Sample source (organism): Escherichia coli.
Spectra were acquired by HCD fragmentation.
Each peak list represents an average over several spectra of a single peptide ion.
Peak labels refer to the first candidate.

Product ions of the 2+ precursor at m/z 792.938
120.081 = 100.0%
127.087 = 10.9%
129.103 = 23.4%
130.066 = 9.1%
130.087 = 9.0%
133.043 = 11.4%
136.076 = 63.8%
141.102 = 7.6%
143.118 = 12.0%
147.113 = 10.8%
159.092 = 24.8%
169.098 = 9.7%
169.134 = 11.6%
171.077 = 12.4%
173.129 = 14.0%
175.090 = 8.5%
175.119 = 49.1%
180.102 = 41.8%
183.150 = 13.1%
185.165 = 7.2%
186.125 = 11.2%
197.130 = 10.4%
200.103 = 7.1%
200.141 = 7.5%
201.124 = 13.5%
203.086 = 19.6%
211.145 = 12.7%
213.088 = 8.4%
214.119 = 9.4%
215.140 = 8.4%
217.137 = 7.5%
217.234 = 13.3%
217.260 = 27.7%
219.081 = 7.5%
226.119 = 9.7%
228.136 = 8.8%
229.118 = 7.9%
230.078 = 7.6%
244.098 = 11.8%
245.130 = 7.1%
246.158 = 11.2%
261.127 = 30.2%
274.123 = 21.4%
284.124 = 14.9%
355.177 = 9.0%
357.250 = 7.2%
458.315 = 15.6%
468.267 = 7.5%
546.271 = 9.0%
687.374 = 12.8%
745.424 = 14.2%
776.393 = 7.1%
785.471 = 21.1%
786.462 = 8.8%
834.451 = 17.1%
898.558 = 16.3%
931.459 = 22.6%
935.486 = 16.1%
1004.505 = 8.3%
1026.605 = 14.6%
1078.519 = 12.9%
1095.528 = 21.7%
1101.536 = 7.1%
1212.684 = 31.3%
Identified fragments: y1+ (175.119), y2+ (246.158), y8+ (785.471), y9+ (898.558), y10+ (1026.605), y11+ (1212.684), b2+ (203.086), b3+ (274.123), b4-H2O+ (355.177), a2+ (175.090), W immonium (159.092), y8+ M+1 (786.462)
Candidate: AMAVWQLGQAVALAR
Probability correct: 0.99
PTMs: none
Formula: C71H117N21O18S
Monoisotopic mass: 1583.8606 Da
Matched intensity: 23%
Bond coverage: 8 of 14
Source protein: Membrane-bound lytic murein transglycosylase B (mltB, P41052)
Residues: 345-359
Species: Escherichia coli